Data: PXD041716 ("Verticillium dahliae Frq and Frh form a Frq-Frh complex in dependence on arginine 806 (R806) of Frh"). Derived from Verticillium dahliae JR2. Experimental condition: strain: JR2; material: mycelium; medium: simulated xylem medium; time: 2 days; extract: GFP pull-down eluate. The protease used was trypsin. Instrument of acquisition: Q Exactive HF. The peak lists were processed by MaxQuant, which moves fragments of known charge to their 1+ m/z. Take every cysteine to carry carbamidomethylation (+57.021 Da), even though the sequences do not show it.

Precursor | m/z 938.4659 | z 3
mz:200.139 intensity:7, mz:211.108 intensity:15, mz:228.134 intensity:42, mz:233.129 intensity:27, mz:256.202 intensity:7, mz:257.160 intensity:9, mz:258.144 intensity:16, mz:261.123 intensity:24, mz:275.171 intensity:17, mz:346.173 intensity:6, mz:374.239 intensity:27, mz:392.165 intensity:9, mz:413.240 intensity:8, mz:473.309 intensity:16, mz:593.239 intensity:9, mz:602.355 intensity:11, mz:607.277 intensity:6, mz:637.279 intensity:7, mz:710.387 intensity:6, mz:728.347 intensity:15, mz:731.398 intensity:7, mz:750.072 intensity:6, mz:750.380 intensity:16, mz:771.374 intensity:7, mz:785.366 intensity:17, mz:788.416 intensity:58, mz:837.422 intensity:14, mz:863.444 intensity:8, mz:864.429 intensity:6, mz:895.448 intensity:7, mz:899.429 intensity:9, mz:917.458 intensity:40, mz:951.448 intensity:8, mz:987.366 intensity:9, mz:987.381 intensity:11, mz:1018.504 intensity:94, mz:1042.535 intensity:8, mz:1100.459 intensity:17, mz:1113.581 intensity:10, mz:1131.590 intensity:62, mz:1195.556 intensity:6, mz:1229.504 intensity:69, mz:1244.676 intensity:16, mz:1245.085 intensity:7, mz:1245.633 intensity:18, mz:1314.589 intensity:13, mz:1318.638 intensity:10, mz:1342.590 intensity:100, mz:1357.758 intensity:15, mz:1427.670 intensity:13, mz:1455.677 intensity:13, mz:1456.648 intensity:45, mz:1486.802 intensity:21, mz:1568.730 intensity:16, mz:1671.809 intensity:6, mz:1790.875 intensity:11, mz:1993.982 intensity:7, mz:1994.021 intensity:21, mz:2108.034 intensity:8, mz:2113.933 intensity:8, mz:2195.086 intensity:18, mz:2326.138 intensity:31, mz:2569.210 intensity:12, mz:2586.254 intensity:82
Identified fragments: 200.14 is a2, 211.11 is b2-NH3, 228.13 is b2, 233.13 is internal PY-CO, 257.16 is y2-H2O, 258.14 is y2-NH3, 261.12 is internal PY, 275.17 is y2, 374.24 is y3, 392.17 is internal PYM, 473.31 is y4, 593.24 is internal PYMSN, 602.36 is y5, 637.28 is internal PCHIE, 731.40 is y6, 785.37 is b13++, 788.42 is y7, 917.46 is y8, 1018.50 is y9, 1113.58 is y10-H2O, 1131.59 is y10, 1244.68 is y11, 1357.76 is y12, 1456.65 is b12, 1486.80 is y13, 1994.02 is y17, 2195.09 is y19, 2326.14 is y20, 2569.21 is y22-NH3, 2586.25 is y22
Best match: INPYMSNPCHIELILTEGEEVVQK (confident)
Mass error: -0.6 ppm
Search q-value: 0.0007